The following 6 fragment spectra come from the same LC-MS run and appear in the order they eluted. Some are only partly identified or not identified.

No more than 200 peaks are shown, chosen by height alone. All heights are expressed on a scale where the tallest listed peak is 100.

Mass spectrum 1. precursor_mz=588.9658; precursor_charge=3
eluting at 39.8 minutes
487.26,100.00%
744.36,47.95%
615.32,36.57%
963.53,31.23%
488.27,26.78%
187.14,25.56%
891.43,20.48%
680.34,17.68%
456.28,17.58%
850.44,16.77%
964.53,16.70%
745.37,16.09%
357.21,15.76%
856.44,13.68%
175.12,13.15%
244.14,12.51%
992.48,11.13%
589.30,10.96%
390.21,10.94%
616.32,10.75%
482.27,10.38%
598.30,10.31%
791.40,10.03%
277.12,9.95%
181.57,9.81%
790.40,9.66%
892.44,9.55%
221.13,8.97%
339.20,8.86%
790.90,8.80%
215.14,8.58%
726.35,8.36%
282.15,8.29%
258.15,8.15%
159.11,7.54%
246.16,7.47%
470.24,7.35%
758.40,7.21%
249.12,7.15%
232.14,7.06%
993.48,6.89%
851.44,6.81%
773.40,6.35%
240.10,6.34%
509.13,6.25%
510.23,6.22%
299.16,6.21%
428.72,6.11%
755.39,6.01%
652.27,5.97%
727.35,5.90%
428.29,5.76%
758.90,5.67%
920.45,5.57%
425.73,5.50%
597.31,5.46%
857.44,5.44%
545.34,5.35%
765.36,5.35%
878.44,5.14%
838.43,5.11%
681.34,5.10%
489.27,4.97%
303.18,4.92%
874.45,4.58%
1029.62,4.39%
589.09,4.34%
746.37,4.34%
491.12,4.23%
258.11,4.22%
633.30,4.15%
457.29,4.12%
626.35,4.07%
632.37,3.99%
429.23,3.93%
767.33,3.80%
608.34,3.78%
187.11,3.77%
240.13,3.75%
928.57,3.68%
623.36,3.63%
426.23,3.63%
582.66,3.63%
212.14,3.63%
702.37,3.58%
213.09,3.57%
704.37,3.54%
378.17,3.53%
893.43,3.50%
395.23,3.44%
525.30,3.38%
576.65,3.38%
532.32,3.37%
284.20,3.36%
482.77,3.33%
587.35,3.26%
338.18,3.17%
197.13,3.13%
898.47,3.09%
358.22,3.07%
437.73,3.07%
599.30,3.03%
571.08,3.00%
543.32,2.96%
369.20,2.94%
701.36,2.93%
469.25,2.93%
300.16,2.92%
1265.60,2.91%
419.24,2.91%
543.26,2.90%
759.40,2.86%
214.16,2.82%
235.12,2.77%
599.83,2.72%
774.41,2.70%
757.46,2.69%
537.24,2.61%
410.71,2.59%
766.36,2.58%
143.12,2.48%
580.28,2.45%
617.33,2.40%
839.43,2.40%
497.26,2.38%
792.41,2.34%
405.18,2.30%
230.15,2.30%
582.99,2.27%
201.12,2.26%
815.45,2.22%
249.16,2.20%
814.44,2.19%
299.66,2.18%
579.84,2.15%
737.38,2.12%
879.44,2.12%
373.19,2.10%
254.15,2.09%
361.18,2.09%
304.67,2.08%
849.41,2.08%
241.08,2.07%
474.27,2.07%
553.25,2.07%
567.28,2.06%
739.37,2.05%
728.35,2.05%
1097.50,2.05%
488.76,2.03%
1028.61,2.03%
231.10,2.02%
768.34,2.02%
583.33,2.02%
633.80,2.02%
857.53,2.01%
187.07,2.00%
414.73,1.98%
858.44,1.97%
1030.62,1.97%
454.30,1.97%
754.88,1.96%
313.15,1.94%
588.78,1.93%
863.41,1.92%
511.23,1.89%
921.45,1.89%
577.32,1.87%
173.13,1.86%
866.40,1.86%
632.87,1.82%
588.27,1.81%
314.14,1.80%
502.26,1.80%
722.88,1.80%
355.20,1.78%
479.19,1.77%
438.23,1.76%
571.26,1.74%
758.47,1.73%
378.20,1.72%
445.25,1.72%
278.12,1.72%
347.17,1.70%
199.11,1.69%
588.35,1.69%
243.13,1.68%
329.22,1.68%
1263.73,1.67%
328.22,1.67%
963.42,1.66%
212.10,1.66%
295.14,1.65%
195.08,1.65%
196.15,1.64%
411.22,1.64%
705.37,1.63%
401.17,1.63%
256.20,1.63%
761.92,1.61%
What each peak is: y4 487.26, y6 744.36, y5 615.32, y4 M+1 488.27, y7 891.43, b4 456.28, y6 M+1 745.37, b3 357.21, b8-H2O 856.44, y1 175.12, y4^2+ 244.14, y8 992.48, y3 390.21, y5 M+1 616.32, y5-NH3 598.30, FE internal 277.12, y7 M+1 892.44, TF-CO internal 221.13, b3-H2O 339.20, y6-H2O 726.35, b2 258.15, SV-CO internal 159.11, y4-NH3 470.24, TF internal 249.12, y8 M+1 993.48, b7 773.40, EQ-H2O internal 240.10, y5-H2O^2+ 299.16, b8-H2O^2+ 428.72, b7-H2O 755.39, a4 428.29, y5-H2O 597.31, b8-H2O M+1 857.44, y4 M+2 489.27, y2 303.18, b8 874.45, y6 M+2 746.37, EQ internal 258.11, b4 M+1 457.29, b6-H2O 626.35, b8-H2O^2+ M+1 429.23, SV internal 187.11, b2-H2O 240.13, TE-H2O internal 213.09, ETF internal 378.17, y7 M+2 893.43, b5-H2O 525.30, b3 M+1 358.22, b8^2+ 437.73, y5-NH3 M+1 599.30, b5 543.32, y4-H2O 469.25, b7 M+1 774.41, a1 143.12, y5 M+2 617.33, FEQ internal 405.18, a2 230.15, y5-H2O^2+ M+1 299.66, y3-NH3 373.19, b10-NH3^2+ 567.28, TE internal 231.10, b8-H2O M+2 858.44, QPS internal 313.15, b9-H2O^2+ 502.26, b8^2+ M+1 438.23, b7-H2O^2+ 378.20, FE internal M+1 278.12, a3 329.22, QPS-H2O internal 295.14
Best match: K(ac)SVVSTETFEQPSQR
Confidence: good, 95%
Chemical formula: C75H121N21O28; Termini: one end was not made by the enzyme

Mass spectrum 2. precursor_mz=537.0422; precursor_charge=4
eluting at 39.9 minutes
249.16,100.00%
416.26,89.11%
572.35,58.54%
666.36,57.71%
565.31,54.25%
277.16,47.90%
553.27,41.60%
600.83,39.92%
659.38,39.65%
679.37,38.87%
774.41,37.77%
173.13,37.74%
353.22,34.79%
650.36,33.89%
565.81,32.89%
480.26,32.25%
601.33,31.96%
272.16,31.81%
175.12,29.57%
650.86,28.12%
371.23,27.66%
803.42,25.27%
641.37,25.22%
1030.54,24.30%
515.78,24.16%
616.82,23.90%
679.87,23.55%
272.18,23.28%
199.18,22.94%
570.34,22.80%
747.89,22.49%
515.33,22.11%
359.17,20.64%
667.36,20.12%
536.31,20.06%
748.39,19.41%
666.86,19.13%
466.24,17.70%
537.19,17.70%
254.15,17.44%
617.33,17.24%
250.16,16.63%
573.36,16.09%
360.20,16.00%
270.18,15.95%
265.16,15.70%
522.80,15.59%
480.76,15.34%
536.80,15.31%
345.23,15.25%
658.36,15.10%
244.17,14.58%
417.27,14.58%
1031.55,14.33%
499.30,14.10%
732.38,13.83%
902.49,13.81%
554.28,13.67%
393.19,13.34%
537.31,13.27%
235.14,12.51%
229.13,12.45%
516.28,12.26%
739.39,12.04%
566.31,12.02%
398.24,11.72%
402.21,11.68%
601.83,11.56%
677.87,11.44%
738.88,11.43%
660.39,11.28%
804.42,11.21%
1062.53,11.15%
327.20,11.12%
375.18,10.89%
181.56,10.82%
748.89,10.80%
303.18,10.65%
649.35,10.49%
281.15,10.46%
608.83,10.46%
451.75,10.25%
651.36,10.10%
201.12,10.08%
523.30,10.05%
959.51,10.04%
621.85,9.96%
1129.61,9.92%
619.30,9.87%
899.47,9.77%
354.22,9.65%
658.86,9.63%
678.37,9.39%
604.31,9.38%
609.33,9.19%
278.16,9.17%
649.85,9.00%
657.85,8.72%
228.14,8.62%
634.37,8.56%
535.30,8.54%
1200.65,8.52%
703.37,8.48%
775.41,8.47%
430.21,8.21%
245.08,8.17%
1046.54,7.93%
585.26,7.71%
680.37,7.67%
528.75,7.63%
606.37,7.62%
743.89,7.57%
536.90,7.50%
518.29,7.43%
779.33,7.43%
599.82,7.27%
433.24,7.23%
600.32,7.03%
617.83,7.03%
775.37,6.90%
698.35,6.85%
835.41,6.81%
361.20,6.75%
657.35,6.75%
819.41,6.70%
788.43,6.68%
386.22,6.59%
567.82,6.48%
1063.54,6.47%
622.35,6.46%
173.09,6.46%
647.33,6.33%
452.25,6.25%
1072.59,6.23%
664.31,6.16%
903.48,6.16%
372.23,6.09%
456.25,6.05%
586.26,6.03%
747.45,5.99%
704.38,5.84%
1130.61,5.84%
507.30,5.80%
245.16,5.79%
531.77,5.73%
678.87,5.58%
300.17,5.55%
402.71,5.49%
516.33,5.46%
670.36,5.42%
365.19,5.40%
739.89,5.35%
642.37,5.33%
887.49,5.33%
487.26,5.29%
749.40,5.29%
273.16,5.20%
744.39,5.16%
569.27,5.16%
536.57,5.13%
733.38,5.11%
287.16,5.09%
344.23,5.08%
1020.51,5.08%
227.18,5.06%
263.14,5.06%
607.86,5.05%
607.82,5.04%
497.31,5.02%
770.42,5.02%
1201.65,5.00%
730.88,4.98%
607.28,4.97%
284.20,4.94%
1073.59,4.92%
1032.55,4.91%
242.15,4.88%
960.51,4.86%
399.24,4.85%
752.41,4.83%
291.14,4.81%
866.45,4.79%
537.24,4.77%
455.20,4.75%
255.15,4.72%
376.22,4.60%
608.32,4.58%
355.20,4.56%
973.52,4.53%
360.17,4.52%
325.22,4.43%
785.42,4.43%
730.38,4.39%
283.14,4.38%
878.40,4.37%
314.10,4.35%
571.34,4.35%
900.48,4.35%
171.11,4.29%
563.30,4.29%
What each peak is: y3 416.26, y5 572.35, b11^2+ 565.31, y6 659.38, b13^2+ 679.37, b11^2+ M+1 565.81, b9^2+ 480.26, y1 175.12, y6-H2O 641.37, b13^2+ M+1 679.87, y4 515.33, y5 M+1 573.36, b9^2+ M+1 480.76, y2 345.23, y18^3+ 658.36, y3 M+1 417.27, b7 732.38, b8 902.49, b11^2+ M+2 566.31, K(ac)GLG internal 398.24, y6 M+1 660.39, b8^2+ 451.75, b9 959.51, b12^2+ 621.85, b11 1129.61, b6 619.30, GLG internal 228.14, b13^2+ M+2 680.37, b14^2+ 743.89, y7 788.43, b12^2+ M+1 622.35, b2 173.09, b8^2+ M+1 452.25, b10 1072.59, b8 M+1 903.48, a7 704.38, b11 M+1 1130.61, y4 M+1 516.33, b13-H2O^2+ 670.36, y6-H2O M+1 642.37, b14^2+ M+1 744.39, b7 M+1 733.38, y7-H2O 770.42, LGL internal 284.20, b10 M+1 1073.59, b9 M+1 960.51, y3-NH3 399.24
Best match: TAAHTHIK(ac)GLGLDESGVAK(ac)R
Confidence: good, 90%
Chemical formula: C92H153N29O30

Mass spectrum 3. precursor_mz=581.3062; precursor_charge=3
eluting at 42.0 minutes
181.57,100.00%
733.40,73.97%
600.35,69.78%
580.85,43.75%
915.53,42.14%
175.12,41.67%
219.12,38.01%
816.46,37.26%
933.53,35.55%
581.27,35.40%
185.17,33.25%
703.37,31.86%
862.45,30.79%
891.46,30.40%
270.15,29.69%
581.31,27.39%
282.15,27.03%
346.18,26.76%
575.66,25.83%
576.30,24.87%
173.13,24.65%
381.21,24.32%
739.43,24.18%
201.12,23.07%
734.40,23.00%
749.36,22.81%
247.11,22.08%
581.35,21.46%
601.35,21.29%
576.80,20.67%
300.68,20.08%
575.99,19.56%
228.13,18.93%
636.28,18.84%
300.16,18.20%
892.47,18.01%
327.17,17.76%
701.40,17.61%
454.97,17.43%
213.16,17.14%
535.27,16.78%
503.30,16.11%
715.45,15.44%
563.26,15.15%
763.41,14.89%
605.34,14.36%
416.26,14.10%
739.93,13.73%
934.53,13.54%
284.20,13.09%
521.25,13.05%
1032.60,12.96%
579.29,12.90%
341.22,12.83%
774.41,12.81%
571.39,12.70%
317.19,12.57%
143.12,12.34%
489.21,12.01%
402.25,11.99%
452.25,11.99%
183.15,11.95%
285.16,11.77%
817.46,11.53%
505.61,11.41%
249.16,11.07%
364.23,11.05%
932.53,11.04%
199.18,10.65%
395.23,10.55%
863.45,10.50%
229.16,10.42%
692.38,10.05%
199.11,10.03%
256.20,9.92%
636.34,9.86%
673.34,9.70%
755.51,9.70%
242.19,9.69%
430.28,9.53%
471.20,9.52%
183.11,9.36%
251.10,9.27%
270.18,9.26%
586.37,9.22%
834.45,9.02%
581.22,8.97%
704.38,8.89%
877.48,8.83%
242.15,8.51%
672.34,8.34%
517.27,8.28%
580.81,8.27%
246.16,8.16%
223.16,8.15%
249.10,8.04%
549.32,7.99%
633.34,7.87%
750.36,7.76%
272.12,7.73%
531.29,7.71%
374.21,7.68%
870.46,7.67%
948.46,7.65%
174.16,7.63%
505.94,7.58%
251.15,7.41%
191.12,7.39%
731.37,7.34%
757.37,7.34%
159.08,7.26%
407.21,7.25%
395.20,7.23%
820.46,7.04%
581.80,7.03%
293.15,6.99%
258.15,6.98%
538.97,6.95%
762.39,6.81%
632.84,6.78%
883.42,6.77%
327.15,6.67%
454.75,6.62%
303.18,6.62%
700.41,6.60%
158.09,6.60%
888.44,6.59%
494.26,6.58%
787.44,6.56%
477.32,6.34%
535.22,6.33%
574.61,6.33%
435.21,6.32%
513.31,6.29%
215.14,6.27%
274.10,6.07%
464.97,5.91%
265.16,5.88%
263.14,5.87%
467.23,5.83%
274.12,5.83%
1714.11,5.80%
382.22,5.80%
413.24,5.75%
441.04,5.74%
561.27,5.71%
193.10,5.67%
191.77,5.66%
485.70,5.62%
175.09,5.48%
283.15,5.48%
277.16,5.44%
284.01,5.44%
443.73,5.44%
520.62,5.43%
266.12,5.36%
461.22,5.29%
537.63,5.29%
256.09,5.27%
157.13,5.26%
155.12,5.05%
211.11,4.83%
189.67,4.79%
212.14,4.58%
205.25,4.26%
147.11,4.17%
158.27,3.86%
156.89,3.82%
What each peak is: y5 600.35, y1 175.12, a2 185.17, b4-H2O 381.21, y5 M+1 601.35, y5^2+ 300.68, y6 701.40, b2 213.16, y4 503.30, b3 284.20, imm K(ac) 143.12, a3 256.20, y11^2+ 672.34, y1-NH3 158.09, b4-H2O M+1 382.22
Best match: LVADIDDEK(ac)TPGK(ac)TR
Confidence: good, 90%
Chemical formula: C74H124N20O28

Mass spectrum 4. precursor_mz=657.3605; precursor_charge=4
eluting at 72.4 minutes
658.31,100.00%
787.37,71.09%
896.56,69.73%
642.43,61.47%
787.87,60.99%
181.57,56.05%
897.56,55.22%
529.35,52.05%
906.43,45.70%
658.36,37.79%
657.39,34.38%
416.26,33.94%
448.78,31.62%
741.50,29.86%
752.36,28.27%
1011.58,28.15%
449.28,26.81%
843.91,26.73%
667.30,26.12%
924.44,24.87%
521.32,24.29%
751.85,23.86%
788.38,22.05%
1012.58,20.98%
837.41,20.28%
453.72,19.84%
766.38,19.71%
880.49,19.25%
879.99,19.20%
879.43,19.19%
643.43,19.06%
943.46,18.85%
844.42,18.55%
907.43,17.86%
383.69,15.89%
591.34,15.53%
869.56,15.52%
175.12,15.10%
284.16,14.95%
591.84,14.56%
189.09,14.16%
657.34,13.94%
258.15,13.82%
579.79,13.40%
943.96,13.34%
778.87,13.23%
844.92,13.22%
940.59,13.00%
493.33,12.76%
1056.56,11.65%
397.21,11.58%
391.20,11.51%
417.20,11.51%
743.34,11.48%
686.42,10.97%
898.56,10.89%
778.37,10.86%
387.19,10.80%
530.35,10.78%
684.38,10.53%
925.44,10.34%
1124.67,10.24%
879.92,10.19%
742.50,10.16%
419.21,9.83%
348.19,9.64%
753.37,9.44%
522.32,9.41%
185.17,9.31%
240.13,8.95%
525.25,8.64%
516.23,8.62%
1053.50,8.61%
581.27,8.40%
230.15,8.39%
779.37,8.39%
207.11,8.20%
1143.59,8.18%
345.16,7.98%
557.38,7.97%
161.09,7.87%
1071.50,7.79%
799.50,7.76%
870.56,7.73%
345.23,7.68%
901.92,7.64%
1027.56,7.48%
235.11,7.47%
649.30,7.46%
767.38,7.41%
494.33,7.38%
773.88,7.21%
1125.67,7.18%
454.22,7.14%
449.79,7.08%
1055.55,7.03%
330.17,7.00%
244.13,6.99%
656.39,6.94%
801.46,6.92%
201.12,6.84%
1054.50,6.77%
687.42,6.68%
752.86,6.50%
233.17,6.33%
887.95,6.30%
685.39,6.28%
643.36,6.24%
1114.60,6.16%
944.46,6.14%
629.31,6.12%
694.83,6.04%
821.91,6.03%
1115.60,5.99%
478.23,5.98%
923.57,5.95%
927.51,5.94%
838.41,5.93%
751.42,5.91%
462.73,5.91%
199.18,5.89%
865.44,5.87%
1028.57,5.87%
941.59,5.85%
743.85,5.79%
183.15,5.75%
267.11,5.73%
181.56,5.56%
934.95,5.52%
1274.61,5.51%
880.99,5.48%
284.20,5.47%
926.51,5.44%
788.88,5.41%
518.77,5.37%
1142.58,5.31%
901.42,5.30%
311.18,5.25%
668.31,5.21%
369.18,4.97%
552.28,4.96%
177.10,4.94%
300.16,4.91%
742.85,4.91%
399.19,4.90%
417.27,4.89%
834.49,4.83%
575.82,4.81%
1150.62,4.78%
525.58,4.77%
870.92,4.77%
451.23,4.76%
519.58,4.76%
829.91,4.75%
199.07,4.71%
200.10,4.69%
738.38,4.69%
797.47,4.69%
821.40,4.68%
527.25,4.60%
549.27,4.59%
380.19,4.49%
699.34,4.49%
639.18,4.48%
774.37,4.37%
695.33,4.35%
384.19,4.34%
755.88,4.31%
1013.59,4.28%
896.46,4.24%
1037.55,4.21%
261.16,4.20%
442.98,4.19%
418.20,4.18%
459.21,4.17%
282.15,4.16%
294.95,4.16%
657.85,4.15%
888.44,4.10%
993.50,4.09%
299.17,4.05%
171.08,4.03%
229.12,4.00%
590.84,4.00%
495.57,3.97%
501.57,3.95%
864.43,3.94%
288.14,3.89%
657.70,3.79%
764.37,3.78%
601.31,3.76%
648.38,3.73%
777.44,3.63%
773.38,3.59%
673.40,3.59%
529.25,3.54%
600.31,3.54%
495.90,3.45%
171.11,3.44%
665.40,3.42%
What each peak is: b14^2+ 787.37, y5 642.43, b14^2+ M+1 787.87, y4 529.35, y3 416.26, y6 741.50, b13^2+ M+1 752.36, b15^2+ 843.91, b13^2+ 751.85, b14^2+ M+2 788.38, b16^2+ 879.43, y5 M+1 643.43, b17^2+ 943.46, b15^2+ M+1 844.42, y7 869.56, y1 175.12, b17^2+ M+1 943.96, b14-NH3^2+ 778.87, b15^2+ M+2 844.92, y8 940.59, b13-NH3^2+ 743.34, b14-H2O^2+ 778.37, y4 M+1 530.35, y6 M+1 742.50, b14^3+ 525.25, b10^2+ 581.27, b14-NH3^2+ M+1 779.37, y7 M+1 870.56, y2 345.23, a3 330.17, b13^2+ M+2 752.86, b17^2+ M+2 944.46, b17^3+ 629.31, b12^2+ 694.83, y8-NH3 923.57, y8 M+1 941.59, b13-NH3^2+ M+1 743.85, b17-NH3^2+ 934.95, b11 1274.61, b14^2+ M+3 788.88, b13-H2O^2+ 742.85, y3 M+1 417.27, b14^3+ M+1 525.58, b16-NH3^2+ 870.92, b12^2+ M+1 695.33, NAL internal 299.17, b13^3+ 501.57
Best match: EDLNHTGSHK(ac)INNALAQVLLAK(ac)R
Confidence: fair, 75%

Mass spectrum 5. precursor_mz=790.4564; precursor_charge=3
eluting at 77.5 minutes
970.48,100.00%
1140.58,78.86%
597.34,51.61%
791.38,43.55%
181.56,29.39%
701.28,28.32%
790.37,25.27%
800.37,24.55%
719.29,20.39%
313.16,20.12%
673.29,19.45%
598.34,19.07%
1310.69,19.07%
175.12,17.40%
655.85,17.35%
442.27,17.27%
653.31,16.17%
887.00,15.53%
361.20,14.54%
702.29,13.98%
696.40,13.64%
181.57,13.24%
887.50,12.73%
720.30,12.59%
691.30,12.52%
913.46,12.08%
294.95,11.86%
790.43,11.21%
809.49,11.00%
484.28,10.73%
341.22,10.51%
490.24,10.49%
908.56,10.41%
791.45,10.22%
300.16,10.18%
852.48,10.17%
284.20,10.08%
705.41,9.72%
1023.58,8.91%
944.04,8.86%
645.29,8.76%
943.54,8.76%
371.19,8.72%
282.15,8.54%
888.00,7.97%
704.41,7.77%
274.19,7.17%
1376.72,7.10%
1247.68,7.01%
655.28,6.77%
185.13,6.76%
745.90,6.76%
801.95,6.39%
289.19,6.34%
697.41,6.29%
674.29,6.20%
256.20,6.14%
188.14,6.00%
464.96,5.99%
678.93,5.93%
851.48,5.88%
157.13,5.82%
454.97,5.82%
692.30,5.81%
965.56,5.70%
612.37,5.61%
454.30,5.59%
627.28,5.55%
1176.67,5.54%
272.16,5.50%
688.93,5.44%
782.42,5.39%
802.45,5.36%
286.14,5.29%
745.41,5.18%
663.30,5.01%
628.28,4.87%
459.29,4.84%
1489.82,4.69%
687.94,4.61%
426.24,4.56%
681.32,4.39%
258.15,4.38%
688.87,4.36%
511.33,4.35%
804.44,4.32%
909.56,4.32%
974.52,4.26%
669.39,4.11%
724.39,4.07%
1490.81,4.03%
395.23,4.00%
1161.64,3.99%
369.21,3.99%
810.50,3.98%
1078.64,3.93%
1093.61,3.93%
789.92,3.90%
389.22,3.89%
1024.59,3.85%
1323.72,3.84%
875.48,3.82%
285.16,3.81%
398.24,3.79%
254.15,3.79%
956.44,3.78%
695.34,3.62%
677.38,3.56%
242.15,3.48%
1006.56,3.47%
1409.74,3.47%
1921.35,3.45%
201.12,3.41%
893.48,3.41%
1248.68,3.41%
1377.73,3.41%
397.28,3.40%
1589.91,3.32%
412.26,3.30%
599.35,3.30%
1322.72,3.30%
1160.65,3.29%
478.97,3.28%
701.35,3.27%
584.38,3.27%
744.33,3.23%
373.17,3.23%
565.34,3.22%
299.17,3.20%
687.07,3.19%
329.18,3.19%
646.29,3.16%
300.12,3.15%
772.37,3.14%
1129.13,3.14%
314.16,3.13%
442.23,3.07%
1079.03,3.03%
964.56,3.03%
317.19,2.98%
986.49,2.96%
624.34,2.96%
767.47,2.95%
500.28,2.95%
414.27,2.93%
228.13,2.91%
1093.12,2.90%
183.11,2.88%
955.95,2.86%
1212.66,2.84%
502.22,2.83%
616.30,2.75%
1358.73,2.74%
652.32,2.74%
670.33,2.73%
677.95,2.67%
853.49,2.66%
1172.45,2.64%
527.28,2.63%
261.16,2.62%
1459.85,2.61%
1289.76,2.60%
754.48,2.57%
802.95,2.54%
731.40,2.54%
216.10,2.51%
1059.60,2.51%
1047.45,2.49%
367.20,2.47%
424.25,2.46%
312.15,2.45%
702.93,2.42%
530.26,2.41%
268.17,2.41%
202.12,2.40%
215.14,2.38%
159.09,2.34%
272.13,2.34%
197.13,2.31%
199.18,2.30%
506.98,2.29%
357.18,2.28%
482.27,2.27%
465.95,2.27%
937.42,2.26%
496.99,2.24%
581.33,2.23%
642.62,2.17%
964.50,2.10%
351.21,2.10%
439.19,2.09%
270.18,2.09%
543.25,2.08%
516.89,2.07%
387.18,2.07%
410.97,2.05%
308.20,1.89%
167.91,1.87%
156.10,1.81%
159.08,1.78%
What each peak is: y5 597.34, y5 M+1 598.34, y1 175.12, y6 696.40, y7 809.49, b4 484.28, y8 908.56, y9 1023.58, y16^2+ M+1 944.04, y16^2+ 943.54, AEK(ac) internal 371.19, y2 274.19, y12 1376.72, y11 1247.68, b2 185.13, y13^2+ M+1 745.90, y14^2+ 801.95, y6 M+1 697.41, a2 157.13, K(ac)IK(ac) internal 454.30, y14^2+ M+1 802.45, y13^2+ 745.41, y13 1489.82, y12^2+ 688.87, y8 M+1 909.56, y13 M+1 1490.81, y10 M+1 1161.64, y7 M+1 810.50, y9 M+1 1024.59, y9-NH3 1006.56, y11 M+1 1248.68, y12 M+1 1377.73, IK(ac)I internal 397.28, y5 M+2 599.35, y10 1160.65, y5^2+ 299.17, y11^2+ 624.34, b6 767.47, y4 500.28, y18^2+ 1093.12, y14^2+ M+2 802.95, b12^2+ 731.40, y3^2+ 202.12, SHDV internal 439.19
Best match: IAEK(ac)IK(ac)ILESHDVIVPPEVR
Confidence: good, 90%
Chemical formula: C108H181N27O32

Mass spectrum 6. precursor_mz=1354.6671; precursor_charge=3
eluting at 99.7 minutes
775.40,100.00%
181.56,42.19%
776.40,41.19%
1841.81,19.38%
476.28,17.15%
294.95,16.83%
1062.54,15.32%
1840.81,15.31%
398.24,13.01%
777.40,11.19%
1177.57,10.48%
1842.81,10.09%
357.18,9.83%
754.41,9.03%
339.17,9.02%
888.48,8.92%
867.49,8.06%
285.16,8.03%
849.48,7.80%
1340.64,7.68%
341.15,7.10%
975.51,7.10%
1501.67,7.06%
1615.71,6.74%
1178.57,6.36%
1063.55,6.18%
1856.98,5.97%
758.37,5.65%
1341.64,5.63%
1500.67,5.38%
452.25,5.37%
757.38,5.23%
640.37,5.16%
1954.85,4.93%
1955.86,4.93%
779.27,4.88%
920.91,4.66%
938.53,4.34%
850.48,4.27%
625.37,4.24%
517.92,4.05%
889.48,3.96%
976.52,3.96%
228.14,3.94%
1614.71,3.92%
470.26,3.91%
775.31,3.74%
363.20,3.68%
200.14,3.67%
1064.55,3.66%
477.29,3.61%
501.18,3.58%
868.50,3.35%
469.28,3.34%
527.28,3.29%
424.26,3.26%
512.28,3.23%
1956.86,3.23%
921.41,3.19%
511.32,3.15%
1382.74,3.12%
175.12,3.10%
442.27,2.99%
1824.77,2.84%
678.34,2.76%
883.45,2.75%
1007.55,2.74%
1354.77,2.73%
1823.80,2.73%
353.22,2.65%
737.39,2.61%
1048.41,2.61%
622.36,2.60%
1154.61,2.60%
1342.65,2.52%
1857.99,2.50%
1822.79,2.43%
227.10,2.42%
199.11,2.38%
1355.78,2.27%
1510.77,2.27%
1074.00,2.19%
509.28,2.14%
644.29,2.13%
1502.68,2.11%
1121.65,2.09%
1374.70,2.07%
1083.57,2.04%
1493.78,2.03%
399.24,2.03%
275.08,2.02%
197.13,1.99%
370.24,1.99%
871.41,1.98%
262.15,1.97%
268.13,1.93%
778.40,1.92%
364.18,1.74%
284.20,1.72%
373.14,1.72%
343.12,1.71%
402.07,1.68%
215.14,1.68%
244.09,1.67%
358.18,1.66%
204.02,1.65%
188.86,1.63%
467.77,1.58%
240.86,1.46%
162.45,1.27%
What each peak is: y7 775.40, y7 M+1 776.40, y16 M+1 1841.81, y4 476.28, y10 1062.54, y16 1840.81, NLK(ac) internal 398.24, y7 M+2 777.40, y11 1177.57, y16 M+2 1842.81, b3 357.18, b6 754.41, b3-H2O 339.17, y8 888.48, b7 867.49, K(ac)N internal 285.16, b7-H2O 849.48, y12 1340.64, NPE internal 341.15, y9 975.51, y13 M+1 1501.67, y14 M+1 1615.71, y11 M+1 1178.57, y10 M+1 1063.55, y7-NH3 758.37, y12 M+1 1341.64, y13 1500.67, b4-H2O 452.25, y7-H2O 757.38, b5 640.37, y17 1954.85, y17 M+1 1955.86, PENC(cam)YD internal 779.27, y16^2+ 920.91, b8 938.53, b7-NH3 850.48, y8 M+1 889.48, y9 M+1 976.52, IN internal 228.14, y14 1614.71, b4 470.26, y3 363.20, IN-CO internal 200.14, y10 M+2 1064.55, y4 M+1 477.29, PENC(cam) internal 501.18, b7 M+1 868.50, K(ac)NIA internal 469.28, NEIK(ac) internal 527.28, NLK(ac)N internal 512.28, y17 M+2 1956.86, y16^2+ M+1 921.41, INLK(ac) internal 511.32, y1 175.12, a4 442.27, y6 678.34, b9-H2O 1007.55, y16-H2O M+1 1823.80, b6-NH3 737.39, b5-H2O 622.36, y12 M+2 1342.65, y16-H2O 1822.79, PE internal 227.10, PE-CO internal 199.11, b13 1510.77, y13 M+2 1502.68, NLK(ac) internal M+1 399.24, NC(cam) internal 275.08, y2 262.15, y7 M+3 778.40, LK(ac) internal 284.20, ENE internal 373.14, a2 215.14, EN internal 244.09, b3 M+1 358.18
Best match: EINLK(ac)NIASLENEIK(ac)NISNPENC(cam)YDSSIPSDLTSR
Confidence: good, 90%
Chemical formula: C171H277N47O65S

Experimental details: The sample is from Saccharomyces cerevisiae. The sample: material: cells; medium: medium lacking leucine and uracil. Protease: trypsin. Instrument = Orbitrap Eclipse; fragmentation = HCD.